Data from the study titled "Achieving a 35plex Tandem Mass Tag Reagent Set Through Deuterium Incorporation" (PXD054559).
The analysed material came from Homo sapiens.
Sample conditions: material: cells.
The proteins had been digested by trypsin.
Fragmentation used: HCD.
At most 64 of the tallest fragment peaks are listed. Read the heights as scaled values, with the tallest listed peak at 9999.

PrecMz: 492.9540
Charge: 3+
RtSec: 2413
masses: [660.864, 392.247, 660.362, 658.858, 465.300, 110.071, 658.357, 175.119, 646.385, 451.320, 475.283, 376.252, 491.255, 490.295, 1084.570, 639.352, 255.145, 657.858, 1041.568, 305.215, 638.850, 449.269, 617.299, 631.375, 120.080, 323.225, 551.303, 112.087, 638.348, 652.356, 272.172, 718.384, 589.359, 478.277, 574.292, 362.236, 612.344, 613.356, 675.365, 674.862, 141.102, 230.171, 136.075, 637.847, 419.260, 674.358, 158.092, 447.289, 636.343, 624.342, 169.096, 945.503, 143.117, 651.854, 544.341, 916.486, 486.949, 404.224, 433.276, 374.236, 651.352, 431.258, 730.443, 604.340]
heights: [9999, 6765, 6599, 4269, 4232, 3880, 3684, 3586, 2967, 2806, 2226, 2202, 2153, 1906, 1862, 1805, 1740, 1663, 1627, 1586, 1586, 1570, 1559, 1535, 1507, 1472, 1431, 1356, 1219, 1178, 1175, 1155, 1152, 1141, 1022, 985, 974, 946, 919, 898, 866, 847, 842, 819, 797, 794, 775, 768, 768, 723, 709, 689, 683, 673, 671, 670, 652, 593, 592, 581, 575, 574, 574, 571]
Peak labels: 175.119 -> y1 +R; 404.224 -> y4 +AAS; 491.255 -> y5 +S; 604.340 -> y6 +L; 718.384 -> y7 +N; 551.303 -> y12(2+); 376.252 -> b1 +[TMTpro]-A; 433.276 -> b2 +G; 490.295 -> b3 +G; 589.359 -> b4 +V; 646.385 -> b5 +G; 158.092 -> y1-NH3; 1084.570 -> y12-NH3; 486.949 -> parent-H2O(3+); 112.087 -> immonium R-NH3; 305.215 -> tag ion
Top hit: [TMTpro]-AGGVGLNLSAASR - 99%
Mods: a TMTpro tag on the N-terminus
Formula: C56[13C]7H110N18[15N]2O20
Precursor mass error: +1.4 ppm
Intensity explained: 22%
Backbone bonds with an ion: 10 of 12
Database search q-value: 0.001
Protein: Helicase-like transcription factor (HLTF, Q14527)
Neutral mass: 1475.840 Da
Stretches of unproven order: A10-S12